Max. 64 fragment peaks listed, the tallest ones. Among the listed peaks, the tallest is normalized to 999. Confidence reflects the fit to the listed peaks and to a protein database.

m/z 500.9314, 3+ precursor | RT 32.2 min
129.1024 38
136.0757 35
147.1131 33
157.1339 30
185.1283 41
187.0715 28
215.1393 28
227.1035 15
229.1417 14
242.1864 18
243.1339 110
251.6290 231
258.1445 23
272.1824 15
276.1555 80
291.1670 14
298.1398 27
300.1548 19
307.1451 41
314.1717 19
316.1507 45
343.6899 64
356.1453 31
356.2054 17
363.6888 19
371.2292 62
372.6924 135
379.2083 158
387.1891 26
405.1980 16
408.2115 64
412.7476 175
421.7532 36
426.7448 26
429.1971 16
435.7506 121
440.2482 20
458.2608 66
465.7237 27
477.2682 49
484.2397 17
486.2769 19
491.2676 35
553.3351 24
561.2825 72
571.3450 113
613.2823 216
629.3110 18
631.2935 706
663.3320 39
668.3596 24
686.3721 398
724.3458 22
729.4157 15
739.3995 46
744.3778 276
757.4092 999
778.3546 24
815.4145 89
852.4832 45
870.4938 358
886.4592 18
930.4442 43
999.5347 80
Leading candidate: KLESLDALEPEEK
Confidence: 99%
Modifications: none | Elemental formula: C65H109N15O25 | Share of listed intensity explained: 90% | Precursor neutral mass: 1499.772 Da | Order not shown by the fragments: K1-L2
Matched peaks: 129.1024 (y(1)-H2O); 147.1131 (y(1)); 157.1339 (internal AL-CO); 185.1283 (internal AL); 187.0715 (internal DA); 215.1393 (internal LE-CO); 227.1035 (internal EP); 242.1864 (b(2)); 243.1339 (internal LE); 251.6290 (y(4)++); 258.1445 (y(2)-H2O); 276.1555 (y(2)); 300.1548 (internal LDA); 307.1451 (y(5)-H2O++); 314.1717 (internal ALE); 316.1507 (y(5)++); 343.6899 (b(6)++); 356.1453 (internal EPE); 363.6888 (y(6)-H2O++); 371.2292 (b(3)); 372.6924 (y(6)++); 379.2083 (b(7)++); 387.1891 (y(3)-H2O); 405.1980 (y(3)); 408.2115 (y(7)++); 426.7448 (b(8)-H2O++); 429.1971 (internal DALE); 435.7506 (b(8)++); 440.2482 (b(4)-H2O); 458.2608 (b(4)); 465.7237 (y(8)++); 484.2397 (y(4)-H2O); 491.2676 (b(9)-H2O++); 553.3351 (b(5)-H2O); 571.3450 (b(5)); 613.2823 (y(5)-H2O); 631.2935 (y(5)); 668.3596 (b(6)-H2O); 686.3721 (b(6)); 729.4157 (a(7)); 739.3995 (b(7)-H2O); 744.3778 (y(6)); 757.4092 (b(7)); 815.4145 (y(7)); 852.4832 (b(8)-H2O); 870.4938 (b(8)); 930.4442 (y(8)); 999.5347 (b(9))

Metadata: The sample: run type: standard. The spectra were recorded with HCD fragmentation. Sample: chemically synthesised peptides.